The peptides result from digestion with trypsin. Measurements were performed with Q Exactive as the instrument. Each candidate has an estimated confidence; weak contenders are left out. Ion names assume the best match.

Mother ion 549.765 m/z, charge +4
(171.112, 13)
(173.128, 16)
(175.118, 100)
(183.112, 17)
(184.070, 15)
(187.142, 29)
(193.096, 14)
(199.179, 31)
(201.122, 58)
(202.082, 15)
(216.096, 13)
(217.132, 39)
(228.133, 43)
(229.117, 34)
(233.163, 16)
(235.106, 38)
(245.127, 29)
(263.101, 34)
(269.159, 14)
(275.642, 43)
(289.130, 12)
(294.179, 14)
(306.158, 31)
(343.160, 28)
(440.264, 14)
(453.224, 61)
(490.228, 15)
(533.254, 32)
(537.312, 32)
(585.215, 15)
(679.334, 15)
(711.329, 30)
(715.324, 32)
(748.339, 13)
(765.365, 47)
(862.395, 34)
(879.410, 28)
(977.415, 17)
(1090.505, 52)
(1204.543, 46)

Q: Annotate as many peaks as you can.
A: y1 175.118 | y2 306.158 | y3 453.224 | y4++ 275.642 | y6 765.365 | y7 879.410 | b3 228.133 | b4 343.160 | b5 490.228 | b10 1090.505 | b11 1204.543 | y2-NH3 289.130 | y4-NH3 533.254 | y6-NH3 748.339 | internal GL 171.112 | internal NS-H2O 184.070 | internal LD-CO 201.122 | internal NS 202.082 | internal SQ 216.096 | internal PF-CO 217.132 | internal LD 229.117 | internal DF-CO 235.106 | internal PF 245.127 | internal DF 263.101

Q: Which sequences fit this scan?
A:
1) GGLDFLKDDENINSQPFMR - secure

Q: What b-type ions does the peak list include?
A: b3, b4, b5, b10 and b11.

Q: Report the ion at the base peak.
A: The peak at m/z 175.118 belongs to y1, i.e. the last residue (R), charge 1+.

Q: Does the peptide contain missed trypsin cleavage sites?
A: 1 found, after K7.